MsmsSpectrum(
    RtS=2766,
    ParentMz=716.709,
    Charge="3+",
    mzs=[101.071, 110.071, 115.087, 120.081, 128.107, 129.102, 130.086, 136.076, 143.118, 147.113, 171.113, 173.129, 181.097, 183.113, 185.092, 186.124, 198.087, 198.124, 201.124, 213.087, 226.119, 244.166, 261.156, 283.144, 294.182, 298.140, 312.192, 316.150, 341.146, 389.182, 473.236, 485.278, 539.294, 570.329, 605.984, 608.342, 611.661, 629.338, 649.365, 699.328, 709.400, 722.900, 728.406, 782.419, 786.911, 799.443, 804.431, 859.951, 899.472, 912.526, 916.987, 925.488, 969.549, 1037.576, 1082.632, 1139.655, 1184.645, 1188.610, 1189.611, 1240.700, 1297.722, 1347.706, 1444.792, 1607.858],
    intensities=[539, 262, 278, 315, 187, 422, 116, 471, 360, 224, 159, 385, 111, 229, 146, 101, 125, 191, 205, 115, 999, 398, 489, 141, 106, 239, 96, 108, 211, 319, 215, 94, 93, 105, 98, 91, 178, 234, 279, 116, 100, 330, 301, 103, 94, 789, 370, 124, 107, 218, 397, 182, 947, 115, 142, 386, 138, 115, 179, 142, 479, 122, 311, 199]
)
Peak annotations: 101.071 (imm(Q)); 120.081 (imm(F)); 129.102 (y_1-H2O); 130.086 (y_1-NH3); 136.076 (imm(Y)); 143.118 (internal GL-CO); 147.113 (y_1); 171.113 (internal GL); 173.129 (a_2); 183.113 (b_2-H2O); 185.092 (internal DP-CO); 198.124 (internal PQ-CO); 201.124 (b_2); 213.087 (internal DP); 226.119 (internal PQ); 261.156 (y_2); 298.140 (b_3-H2O); 316.150 (b_3); 341.146 (internal DPQ); 389.182 (internal PQY); 473.236 (y_4); 485.278 (y_9(2+)); 570.329 (y_11(2+)); 611.661 (y_17(3+)); 629.338 (y_5); 649.365 (y_13(2+)); 722.900 (y_14(2+)); 728.406 (y_6); 782.419 (y_7-NH3); 799.443 (y_7); 804.431 (y_15(2+)); 859.951 (y_16-NH3(2+)); 912.526 (y_8); 916.987 (y_17(2+)); 969.549 (y_9); 1082.632 (y_10); 1139.655 (y_11); 1240.700 (y_12); 1297.722 (y_13); 1444.792 (y_14); 1607.858 (y_15)
ID: VTDPQYFGTGLGIAVRPDNK
Posterior probability: 99%
Molecular formula: C96H150N26O30
Monoisotopic mass: 2147.1011 Da
Cleavages seen: 16 of 19
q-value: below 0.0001
Observed mass: 2147.105 Da
Residues the ladder does not order: V1-T2, P4-Q5, P17-D18

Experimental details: Enzymatic digestion was performed using trypsin. Note that fragmentation was by HCD.